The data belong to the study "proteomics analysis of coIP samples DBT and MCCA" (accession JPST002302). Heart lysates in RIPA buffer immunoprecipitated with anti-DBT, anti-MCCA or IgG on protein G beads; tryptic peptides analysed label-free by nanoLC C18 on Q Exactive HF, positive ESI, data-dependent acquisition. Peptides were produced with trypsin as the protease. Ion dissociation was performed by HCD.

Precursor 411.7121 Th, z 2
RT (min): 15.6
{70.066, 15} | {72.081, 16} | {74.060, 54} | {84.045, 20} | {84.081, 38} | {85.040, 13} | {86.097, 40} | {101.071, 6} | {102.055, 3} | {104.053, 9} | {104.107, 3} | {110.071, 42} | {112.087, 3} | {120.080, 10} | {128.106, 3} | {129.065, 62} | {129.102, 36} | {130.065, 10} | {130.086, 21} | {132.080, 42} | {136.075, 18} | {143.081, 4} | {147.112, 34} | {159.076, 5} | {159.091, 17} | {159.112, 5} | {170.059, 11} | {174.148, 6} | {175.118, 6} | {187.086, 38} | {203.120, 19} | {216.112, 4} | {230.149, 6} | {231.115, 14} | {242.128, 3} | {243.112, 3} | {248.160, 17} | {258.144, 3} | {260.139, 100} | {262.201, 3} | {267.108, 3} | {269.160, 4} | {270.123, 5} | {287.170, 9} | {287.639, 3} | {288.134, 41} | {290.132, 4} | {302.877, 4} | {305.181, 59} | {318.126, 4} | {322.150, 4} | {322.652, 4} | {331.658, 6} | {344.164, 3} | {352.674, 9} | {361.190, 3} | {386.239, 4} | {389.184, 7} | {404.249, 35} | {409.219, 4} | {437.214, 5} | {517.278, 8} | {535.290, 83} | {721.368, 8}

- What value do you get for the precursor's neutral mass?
  M = (m/z − 1.00728) × 2 = 821.410 Da.

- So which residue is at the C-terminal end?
  Lysine, symbol K.

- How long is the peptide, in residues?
  It contains 7 residues.

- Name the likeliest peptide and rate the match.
  TWMVGTK
Confidence in the match: very high

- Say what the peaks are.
  - 72.081: V immonium
- 74.060: a1
- 84.081: K-NH3 immonium
- 104.053: M immonium
- 129.102: y1-H2O
- 130.086: y1-NH3
- 147.112: y1
- 159.076: GT internal
- 159.091: W immonium
- 203.120: MV-CO internal
- 230.149: y2-H2O
- 231.115: MV internal
- 248.160: y2
- 258.144: VGT internal
- 260.139: a2
- 270.123: b2-H2O
- 287.170: y3-H2O
- 288.134: b2
- 290.132: WM-CO internal
- 305.181: y3
- 318.126: WM internal
- 352.674: y6-NH3 2+
- 361.190: y6 2+
- 386.239: y4-H2O
- 389.184: MVGT internal
- 404.249: y4
- 517.278: y5-H2O
- 535.290: y5
- 721.368: y6

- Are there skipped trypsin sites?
  None were missed.

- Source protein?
  EH domain-containing protein 2 (Ehd2, Q8BH64), residues 474 to 480.

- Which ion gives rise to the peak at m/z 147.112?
  Ion: y1. m/z: 147.112. Corresponds to the last residue (K), charge 1+.